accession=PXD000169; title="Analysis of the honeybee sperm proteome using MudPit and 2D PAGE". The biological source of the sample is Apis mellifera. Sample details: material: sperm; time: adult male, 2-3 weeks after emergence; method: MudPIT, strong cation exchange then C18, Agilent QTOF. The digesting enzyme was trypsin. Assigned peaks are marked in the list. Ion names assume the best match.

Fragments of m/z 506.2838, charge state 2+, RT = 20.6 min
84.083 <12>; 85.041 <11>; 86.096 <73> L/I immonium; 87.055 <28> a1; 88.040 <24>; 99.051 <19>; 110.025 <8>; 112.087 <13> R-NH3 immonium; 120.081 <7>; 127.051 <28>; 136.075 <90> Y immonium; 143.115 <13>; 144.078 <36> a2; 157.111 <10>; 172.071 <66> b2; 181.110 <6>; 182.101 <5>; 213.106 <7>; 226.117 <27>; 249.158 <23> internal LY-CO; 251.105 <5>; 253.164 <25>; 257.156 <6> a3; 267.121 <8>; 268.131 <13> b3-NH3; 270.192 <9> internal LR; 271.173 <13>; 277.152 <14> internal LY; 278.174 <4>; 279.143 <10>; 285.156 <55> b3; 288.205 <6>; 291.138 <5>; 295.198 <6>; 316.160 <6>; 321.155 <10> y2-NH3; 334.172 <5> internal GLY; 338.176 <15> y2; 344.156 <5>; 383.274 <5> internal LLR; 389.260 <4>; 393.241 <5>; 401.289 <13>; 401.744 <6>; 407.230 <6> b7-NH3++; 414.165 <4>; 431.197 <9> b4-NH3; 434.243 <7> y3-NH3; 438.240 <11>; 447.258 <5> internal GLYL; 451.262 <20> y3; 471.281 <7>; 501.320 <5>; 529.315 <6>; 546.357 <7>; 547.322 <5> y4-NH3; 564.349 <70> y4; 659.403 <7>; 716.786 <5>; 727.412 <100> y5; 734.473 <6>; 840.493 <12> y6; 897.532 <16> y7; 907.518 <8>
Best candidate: NGLYLLRY (0.99)
Molecular formula: C48H74N12O12
Precursor mass error: -1.8 ppm
Bonds covered: 6 of 7
From protein: Mitochondrial-processing peptidase subunit beta (LOC100579052, A0A7M7GJS1)
Position in protein: 431-438
Precursor neutral mass: 1010.553 Da
Residues whose order the peaks leave open: R7-Y8